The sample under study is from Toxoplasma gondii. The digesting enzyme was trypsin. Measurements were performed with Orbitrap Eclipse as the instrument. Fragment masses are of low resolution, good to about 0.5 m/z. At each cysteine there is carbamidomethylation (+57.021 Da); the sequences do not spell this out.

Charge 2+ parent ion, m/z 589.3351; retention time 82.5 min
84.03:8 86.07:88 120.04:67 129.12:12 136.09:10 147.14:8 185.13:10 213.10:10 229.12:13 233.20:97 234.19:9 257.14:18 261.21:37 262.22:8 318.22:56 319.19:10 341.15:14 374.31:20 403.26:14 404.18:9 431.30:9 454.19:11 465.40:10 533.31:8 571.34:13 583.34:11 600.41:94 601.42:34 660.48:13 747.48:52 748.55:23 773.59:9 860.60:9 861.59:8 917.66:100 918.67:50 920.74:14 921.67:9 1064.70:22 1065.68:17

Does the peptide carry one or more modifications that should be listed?
No.

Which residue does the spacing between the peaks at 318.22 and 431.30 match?
The gap amounts to 113.08; the matching residue is leucine or isoleucine (L/I) at residue mass 113.08.

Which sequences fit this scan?
IFGLFPENLK
Posterior probability: 99%

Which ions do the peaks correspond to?
147.14 (y(1)), 374.31 (y(3)), 600.41 (y(5)), 747.48 (y(6)), 860.60 (y(7)), 917.66 (y(8)), 1064.70 (y(9)), 261.21 (b(2)), 318.22 (b(3)), 431.30 (b(4)), 129.12 (y(1)-18), 583.34 (y(5)-17), 233.20 (a(2)), 403.26 (a(4)), 120.04 (immonium F), 601.42 (y(5) isotope), 748.55 (y(6) isotope), 918.67 (y(8) isotope), 1065.68 (y(9) isotope)

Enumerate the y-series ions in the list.
y1, y3, y5, y6, y7, y8 and y9.